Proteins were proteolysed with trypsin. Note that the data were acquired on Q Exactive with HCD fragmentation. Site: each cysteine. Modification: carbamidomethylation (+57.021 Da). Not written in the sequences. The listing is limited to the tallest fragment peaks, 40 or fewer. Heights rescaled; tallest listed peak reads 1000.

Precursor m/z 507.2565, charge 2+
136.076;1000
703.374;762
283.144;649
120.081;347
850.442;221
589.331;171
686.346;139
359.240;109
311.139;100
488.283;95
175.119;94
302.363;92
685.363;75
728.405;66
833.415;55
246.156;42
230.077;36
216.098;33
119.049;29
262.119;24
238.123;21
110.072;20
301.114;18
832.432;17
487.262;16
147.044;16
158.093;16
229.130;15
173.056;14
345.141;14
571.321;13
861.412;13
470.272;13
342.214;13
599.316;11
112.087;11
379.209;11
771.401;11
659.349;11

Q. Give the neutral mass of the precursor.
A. 1012.498 Da [(m/z − 1.00728) × 2].

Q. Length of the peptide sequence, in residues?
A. Its length is 8 residues.

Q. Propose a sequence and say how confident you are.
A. YFNTELAR (prob. 99%)

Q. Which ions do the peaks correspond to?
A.
175.119 → y1
246.156 → y2
359.240 → y3
488.283 → y4
589.331 → y5
703.374 → y6
850.442 → y7
311.139 → b2
158.093 → y1-NH3
229.130 → y2-NH3
342.214 → y3-NH3
470.272 → y4-H2O
571.321 → y5-H2O
685.363 → y6-H2O
686.346 → y6-NH3
832.432 → y7-H2O
833.415 → y7-NH3
283.144 → a2
216.098 → internal NT
262.119 → internal FN
345.141 → internal NTE
112.087 → immonium R-NH3
120.081 → immonium F
136.076 → immonium Y